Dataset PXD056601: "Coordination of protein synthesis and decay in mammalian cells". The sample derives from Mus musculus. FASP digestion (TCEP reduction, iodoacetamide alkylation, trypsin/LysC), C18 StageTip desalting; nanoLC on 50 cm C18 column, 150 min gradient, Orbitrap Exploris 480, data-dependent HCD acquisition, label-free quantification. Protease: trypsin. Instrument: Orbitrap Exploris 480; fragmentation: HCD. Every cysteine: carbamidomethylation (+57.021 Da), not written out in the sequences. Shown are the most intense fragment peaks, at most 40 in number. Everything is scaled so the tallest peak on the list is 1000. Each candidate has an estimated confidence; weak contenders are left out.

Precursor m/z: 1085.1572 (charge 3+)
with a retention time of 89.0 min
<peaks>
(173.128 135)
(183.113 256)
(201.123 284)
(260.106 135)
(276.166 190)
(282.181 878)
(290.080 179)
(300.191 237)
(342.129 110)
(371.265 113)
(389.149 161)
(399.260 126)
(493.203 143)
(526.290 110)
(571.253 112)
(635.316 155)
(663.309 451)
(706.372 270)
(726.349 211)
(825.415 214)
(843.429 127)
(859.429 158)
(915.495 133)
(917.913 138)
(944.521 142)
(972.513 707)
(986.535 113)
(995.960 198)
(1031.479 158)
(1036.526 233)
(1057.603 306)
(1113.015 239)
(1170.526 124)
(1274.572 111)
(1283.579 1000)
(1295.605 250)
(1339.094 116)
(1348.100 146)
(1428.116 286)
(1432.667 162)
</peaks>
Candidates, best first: {"VTVVCEPEDYAGVAAEMHGSDSKDTSLETR": 0.99}
PTMs: only the fixed ones
Formula: C134H213N37O53S2
Precursor mass error: -1.6 ppm
Source protein: Bifunctional purine biosynthesis protein ATIC (Atic, Q9CWJ9)
Location: 142-171
Protein's organism: Mus musculus
Neutral mass: 3252.450 Da
Residues the ladder does not order: V1-T2, P7-E8, G12-V13, A14-M17, G19-D21, S22-D24, T25-E28, T29-R30
Labelled peaks:
276.166  y2
706.372  y6
1036.526  y9
1295.605  y12
1432.667  y13
917.913  y17^2
995.960  y19^2
1031.479  y20^2
1113.015  y21^2
1170.526  y22^2
1283.579  y24^2
1348.100  y25^2
1428.116  y26^2
201.123  b2
300.191  b3
399.260  b4
1339.094  y25-18^2
183.113  b2-18
282.181  b3-18
173.128  a2
371.265  a4
260.106  internal-VC
290.080  internal-CE
342.129  internal-PED
389.149  internal-VCE